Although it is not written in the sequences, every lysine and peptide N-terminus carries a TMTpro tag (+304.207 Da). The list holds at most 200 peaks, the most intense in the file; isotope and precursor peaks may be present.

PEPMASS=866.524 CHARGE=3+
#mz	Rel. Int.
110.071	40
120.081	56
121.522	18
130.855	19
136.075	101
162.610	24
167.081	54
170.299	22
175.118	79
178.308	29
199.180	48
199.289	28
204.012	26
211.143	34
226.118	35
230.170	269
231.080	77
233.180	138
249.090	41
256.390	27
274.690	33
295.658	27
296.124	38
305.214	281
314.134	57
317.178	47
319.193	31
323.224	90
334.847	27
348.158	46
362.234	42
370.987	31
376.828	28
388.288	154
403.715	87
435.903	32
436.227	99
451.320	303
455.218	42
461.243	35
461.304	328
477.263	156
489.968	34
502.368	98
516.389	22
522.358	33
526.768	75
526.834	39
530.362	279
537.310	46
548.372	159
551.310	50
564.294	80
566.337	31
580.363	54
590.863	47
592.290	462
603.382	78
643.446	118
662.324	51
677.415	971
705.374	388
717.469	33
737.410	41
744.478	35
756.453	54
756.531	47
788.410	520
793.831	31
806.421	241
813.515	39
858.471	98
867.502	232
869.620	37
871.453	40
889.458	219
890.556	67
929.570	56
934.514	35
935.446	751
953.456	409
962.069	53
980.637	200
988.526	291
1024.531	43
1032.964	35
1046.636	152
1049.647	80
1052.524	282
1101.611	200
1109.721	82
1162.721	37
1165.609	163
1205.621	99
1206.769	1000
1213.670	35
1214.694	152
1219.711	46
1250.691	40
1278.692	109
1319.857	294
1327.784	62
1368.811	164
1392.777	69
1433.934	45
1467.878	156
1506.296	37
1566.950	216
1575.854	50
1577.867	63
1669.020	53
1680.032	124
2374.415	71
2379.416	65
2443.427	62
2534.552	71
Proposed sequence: GDDITM[Oxidation]VLILPKPEK
Estimated confidence: 0.90
Not ruled out: none
Molecular formula: C99[13C]21H204N20[15N]6O33S; Calculated mass: 2596.5331 Da; Protein match: Antithrombin-III (Serpinc1, P32261); Residues: 309-323; Organism: Mus musculus; Measured neutral mass: 2596.550 Da; Residues whose order the peaks leave open: none
Fragment annotation: y5 (1206.769); y3 (677.415); b6-H2O (935.446); b5-H2O (788.410); b3 (592.290); b6 (953.456); b4 (705.374); y1 (451.320); y6 (1319.857); b7-CH4SO (988.526); b7 (1052.524); whole tag (305.214); internal PK (530.362); b5 (806.421); b6-CH4SO (889.458); b8-CH4SO (1101.611); b8 (1165.609); b2 (477.263); b9-CH4SO (1214.694); internal LPK (643.446); b9 (1278.692); internal PK-CO (502.368); y4 (1109.721); a3 (564.294); internal TM[Oxidation]-H2O (231.080); b10-CH4SO (1327.784); y2 (580.363); internal PKPE (756.453); internal ILPK (756.531); internal TM[Oxidation]V (348.158); a7 (1024.531); b1 (362.234); internal TM[Oxidation] (249.090); a9 (1250.691); internal ITM[Oxidation]V (461.243); internal LP (211.143)

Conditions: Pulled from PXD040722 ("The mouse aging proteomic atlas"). Species of origin: Mus musculus. The sample: strain: C57BL/6J; genotype: wild type; mixed in run: ages 6, 15, 24 and 30 months. Protease used: trypsin. Mass spectrometer used: Orbitrap Fusion Lumos.